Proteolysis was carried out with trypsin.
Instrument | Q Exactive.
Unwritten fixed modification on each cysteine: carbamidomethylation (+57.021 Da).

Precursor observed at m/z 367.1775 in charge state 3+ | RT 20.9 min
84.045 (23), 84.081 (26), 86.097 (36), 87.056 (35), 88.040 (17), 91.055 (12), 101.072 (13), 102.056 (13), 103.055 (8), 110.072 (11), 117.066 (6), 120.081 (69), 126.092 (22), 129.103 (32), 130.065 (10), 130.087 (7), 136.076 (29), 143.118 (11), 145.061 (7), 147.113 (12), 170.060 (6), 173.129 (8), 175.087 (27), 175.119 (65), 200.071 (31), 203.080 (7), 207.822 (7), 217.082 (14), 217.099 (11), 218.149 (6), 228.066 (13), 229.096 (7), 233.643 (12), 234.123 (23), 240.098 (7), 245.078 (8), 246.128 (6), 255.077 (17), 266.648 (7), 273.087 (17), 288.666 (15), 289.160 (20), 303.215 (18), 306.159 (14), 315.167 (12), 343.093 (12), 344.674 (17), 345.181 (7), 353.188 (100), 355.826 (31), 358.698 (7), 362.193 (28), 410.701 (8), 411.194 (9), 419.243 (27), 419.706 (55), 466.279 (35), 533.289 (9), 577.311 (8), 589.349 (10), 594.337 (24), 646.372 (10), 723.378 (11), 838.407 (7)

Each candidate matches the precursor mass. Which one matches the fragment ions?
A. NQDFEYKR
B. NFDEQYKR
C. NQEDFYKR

NFDEQYKR, option B. Match counts for b and y ions: 4 for A, 9 for B and 4 for C.

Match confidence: 0.99
Peak assignments:
y5-H2O²⁺	353.19
immonium F	120.08
y1	175.12
y6²⁺	419.71
y3	466.28
a1	87.06
immonium Y	136.08
y5²⁺	362.19
immonium K-NH3	84.08
y4	594.34
immonium E-H2O	84.05
a2	234.12
y4-NH3²⁺	289.16
y2	303.22
immonium D	88.04
int DE-CO	217.08
immonium Q	101.07
immonium E	102.06
y3²⁺	233.64
y5	723.38
y6-NH3²⁺	411.19
int DE	245.08
y6-H2O²⁺	410.70
y4-NH3	577.31
y6	838.41